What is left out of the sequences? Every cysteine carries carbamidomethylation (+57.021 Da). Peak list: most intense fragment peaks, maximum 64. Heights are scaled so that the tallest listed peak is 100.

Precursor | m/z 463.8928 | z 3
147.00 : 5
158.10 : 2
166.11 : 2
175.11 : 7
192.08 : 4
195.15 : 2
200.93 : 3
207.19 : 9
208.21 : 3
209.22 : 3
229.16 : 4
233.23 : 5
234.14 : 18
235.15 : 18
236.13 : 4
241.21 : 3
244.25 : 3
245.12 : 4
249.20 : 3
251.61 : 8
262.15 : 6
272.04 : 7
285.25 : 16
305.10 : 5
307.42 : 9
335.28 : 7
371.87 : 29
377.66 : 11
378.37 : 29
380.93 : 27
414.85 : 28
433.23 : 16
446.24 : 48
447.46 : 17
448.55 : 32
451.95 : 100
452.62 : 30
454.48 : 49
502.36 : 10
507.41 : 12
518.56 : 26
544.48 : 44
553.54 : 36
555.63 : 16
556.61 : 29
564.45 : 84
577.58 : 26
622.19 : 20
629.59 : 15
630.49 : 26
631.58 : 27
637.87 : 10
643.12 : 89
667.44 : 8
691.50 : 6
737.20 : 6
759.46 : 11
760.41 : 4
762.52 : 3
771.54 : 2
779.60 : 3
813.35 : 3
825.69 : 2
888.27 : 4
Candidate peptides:
#1 FHETDEEINKK	firm, 99%
Precursor error: -0.5 ppm | Matched intensity: 18% | Cleavages seen: 5 of 10 | Precursor neutral mass: 1388.657 Da | Order not fixed by the main ion series: E3-D5, I8-K11
Ion assignments: b2 at 285.25; y4 at 502.36; y9-H2O++ at 544.48; y9++ at 553.54; y10++ at 622.19; b5 at 630.49; y5 at 631.58; b6 at 759.46; b6 isotope at 760.41

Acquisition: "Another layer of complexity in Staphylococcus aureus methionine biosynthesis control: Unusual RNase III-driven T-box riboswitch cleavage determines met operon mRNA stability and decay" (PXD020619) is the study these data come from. The sample analysed here came from Staphylococcus aureus subsp. aureus str. Newman. The digesting enzyme was trypsin. Fragment m/z values are accurate only to about 0.5.